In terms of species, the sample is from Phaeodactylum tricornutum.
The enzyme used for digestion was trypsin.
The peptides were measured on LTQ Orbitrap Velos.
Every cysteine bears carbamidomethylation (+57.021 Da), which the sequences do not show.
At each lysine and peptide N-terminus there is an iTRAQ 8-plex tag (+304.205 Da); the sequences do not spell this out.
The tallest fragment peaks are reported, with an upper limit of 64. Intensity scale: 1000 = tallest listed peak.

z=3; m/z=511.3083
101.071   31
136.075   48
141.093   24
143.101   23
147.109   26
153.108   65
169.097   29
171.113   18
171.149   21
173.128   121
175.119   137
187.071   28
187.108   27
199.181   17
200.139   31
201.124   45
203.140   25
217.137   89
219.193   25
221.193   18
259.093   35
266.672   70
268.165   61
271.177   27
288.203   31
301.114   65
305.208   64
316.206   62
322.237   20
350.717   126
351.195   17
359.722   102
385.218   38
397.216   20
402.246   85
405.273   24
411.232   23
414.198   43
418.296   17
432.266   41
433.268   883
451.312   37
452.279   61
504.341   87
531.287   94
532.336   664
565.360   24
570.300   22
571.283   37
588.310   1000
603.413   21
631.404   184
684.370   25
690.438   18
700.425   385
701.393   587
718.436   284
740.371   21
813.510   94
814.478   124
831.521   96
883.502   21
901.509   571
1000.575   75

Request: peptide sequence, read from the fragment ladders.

From precursor m/z 511.3083 and charge 3+, the neutral mass comes to 1530.903 Da.

y series, C-terminal residue first, counted from water plus a proton (19.018):
y1 175.119: +156.101 = R
y2 288.203: +113.084 = L/I
y3 402.246: +114.043 = N
y4 531.287: +129.041 = E
y5 588.310: +57.023 = G
y6 701.393: +113.083 = L/I
y7 814.478: +113.085 = L/I
y8 901.509: +87.031 = S
y9 1000.575: +99.066 = V
The last y ion falls 531.34 short of MH+, which corresponds to a mass that would fit A + R, or L/I + N, or Q + V, after taking off the terminal +304.21

We read the b series from the N-terminus, starting from a proton (1.007):
b1 433.268: +432.261 = Q with the terminal +304.21
b2 532.336: +99.068 = V
b3 631.404: +99.068 = V
b4 718.436: +87.032 = S
b5 831.521: +113.085 = L/I

Calculated mass 1530.904 Da; matched peptide QVVSILGENIR. These steps cannot tell L from I.

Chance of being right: 0.99
Annotated peaks: 175.119 = y1 +R | 288.203 = y2 +I | 402.246 = y3 +N | 531.287 = y4 +E | 588.310 = y5 +G | 701.393 = y6 +L | 351.195 = y6(2+) | 814.478 = y7 +I | 901.509 = y8 +S | 1000.575 = y9 +V | 433.268 = b1 +Q | 532.336 = b2 +V | 631.404 = b3 +V | 718.436 = b4 +S | 831.521 = b5 +I | 271.177 = y2-NH3 | 385.218 = y3-NH3 | 570.300 = y5-H2O | 571.283 = y5-NH3 | 684.370 = y6-NH3 | 883.502 = y8-H2O | 700.425 = b4-H2O | 813.510 = b5-H2O | 405.273 = a1 | 504.341 = a2 | 603.413 = a3 | 169.097 = internal-VS-H2O | 171.113 = internal-LG | 173.128 = internal-SI-CO | 187.071 = internal-GE | 187.108 = internal-VS | 201.124 = internal-SI | 301.114 = internal-GEN | 414.198 = internal-LGEN | 101.071 = imm Q